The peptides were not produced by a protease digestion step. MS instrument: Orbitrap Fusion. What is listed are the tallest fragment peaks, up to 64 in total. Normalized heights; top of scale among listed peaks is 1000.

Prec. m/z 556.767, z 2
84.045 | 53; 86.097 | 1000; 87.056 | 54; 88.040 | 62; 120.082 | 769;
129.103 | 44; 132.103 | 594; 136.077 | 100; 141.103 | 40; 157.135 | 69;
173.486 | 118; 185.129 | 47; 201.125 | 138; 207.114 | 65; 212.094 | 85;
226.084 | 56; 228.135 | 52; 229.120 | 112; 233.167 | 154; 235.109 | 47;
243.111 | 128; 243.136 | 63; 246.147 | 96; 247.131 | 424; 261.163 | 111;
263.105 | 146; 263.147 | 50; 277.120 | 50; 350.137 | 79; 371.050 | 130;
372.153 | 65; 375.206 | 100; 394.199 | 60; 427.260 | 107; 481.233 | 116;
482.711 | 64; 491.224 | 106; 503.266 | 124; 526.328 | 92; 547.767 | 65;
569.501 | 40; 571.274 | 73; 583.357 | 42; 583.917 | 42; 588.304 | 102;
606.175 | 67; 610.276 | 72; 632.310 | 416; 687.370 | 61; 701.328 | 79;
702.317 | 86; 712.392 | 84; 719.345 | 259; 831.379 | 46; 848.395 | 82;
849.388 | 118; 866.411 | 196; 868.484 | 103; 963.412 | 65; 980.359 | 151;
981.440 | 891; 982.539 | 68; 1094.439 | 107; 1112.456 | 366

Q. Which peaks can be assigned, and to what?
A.
  132.10 y1
  247.13 y2
  394.20 y3
  481.23 y4
  610.28 y5
  261.16 b2
  375.21 b3
  503.27 b4
  632.31 b5
  719.35 b6
  866.41 b7
  981.44 b8
  229.12 y2-18
  701.33 b6-18
  702.32 b6-17
  848.40 b7-18
  849.39 b7-17
  233.17 a2
  547.77 prec-18^2+
  207.11 int SF-28
  228.14 int LN
  235.11 int SF
  243.11 int NQ
  263.11 int FD
  350.14 int SFD
  372.15 int NQE
  84.05 immonium E-18
  86.10 immonium L/I
  87.06 immonium N
  88.04 immonium D
  120.08 immonium F

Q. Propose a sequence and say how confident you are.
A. FLNQESFDL, probability 99%
Probable second peptide in the scan: ALIEVGEGVNL (2+), giving b2 185.13, y2 246.15, b4 427.26, b5 526.33, y6 588.30, y7 687.37, b7 712.39, b9 868.48